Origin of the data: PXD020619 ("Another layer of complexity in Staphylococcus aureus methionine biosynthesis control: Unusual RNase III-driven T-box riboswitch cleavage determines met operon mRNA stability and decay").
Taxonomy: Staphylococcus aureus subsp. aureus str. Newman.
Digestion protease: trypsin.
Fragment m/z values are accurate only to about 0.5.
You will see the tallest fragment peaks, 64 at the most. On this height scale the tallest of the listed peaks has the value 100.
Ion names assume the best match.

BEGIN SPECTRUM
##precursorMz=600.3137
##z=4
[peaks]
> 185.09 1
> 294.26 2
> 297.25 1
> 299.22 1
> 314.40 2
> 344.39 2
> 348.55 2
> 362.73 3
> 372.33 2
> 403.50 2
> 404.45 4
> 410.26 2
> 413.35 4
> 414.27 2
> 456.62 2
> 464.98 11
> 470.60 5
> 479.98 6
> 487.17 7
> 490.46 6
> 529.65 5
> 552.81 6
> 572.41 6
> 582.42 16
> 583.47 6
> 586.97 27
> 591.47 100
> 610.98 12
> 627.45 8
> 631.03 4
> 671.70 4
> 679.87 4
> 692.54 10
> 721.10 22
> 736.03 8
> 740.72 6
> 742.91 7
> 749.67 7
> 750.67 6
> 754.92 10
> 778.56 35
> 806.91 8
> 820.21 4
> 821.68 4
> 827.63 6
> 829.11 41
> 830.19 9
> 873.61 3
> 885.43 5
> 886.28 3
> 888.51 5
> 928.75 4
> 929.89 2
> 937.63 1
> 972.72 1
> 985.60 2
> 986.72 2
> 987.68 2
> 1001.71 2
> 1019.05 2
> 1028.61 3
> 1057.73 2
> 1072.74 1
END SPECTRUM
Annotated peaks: y3+ +FTK[Label:13C(6)15N(2)] 403.50, y4+ +S 490.46, y5+ +H 627.45, y5++ 314.40, y6+ +I 740.72, y7+ +S 827.63, y8+ +T 928.75, y8++ 464.98, y9+ +E 1057.73, y10++ +Y 610.98, y11++ +Y 692.54, y12++ +G 721.10, y13++ +D 778.56, y14++ +T 829.11, y20+++ 754.92, b3+ +K[Label:13C(6)15N(2)]AK[Label:13C(6)15N(2)] 344.39, b9++ 479.98, b12++ +GYY 671.70, b13++ +E 736.03, b16+++ +TSI 591.47, y8+ 13C 929.89
Best hit: K[Label:13C(6)15N(2)]AK[Label:13C(6)15N(2)]PSTLTDGYYETSIHSFTK[Label:13C(6)15N(2)]
Confidence: firm, 99%
Mods: a heavy SILAC label on K1, a heavy SILAC label on K3 and a heavy SILAC label on K21
Molecular formula: C89[13C]18H164N20[15N]6O35
Precursor mass error: -0.9 ppm
Backbone bonds with an ion: 14 of 20
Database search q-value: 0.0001
Protein match: Xanthine phosphoribosyltransferase (xpt, A6QE68)
Protein positions: 81-101
Measured neutral mass: 2397.226 Da